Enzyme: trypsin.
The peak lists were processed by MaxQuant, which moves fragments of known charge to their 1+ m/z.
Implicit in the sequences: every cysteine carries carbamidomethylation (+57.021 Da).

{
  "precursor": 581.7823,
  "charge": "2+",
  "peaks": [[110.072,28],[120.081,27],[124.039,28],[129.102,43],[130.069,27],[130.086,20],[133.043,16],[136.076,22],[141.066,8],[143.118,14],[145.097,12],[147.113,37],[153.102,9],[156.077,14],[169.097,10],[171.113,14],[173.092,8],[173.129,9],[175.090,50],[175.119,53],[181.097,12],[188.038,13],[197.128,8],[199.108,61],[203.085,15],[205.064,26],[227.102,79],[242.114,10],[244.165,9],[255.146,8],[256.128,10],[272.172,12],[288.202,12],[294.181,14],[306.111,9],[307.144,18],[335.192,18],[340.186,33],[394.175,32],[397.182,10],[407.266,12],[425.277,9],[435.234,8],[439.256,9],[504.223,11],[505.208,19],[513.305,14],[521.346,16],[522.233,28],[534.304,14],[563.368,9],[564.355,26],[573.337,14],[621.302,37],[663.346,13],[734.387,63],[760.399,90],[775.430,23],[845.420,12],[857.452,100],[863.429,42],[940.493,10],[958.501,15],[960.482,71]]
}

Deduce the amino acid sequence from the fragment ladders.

In neutral form, the 2+ precursor at m/z 581.7823 has a mass of 1161.550 Da.

y ions: C-terminus first, starting mass water plus a proton (19.018):
y1 147.113: +128.095 = K
y2 307.144: +160.031 = C(+57.02)
y3 394.175: +87.031 = S
y4 522.233: +128.058 = Q
y5 621.302: +99.069 = V
y6 734.387: +113.085 = L/I
y7 863.429: +129.042 = E
y8 960.482: +97.053 = P
Subtract the last y ion from the whole peptide (MH+): 202.08 = possibly A + M, or D + S

What the steps support is [gap 202.08]PELVQSCK; they leave the rest open. L stands for leucine or isoleucine, which have the same mass.

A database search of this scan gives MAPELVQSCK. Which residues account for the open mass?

MA weighs 202.078, for the gap of 202.08.
Peptide mass: 1161.552 Da (calculated).

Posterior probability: 99%
Annotated peaks: y1 147.113 | y2 307.144 | y3 394.175 | y4 522.233 | y5 621.302 | y6 734.387 | y7 863.429 | y8 960.482 | b2 203.085 | y1-H2O 129.102 | y1-NH3 130.086 | y4-H2O 504.223 | y4-NH3 505.208 | y7-H2O 845.420 | a2 175.090 | int(PEL) 340.186 | int(PELV) 439.256 | C(cam) immonium 133.043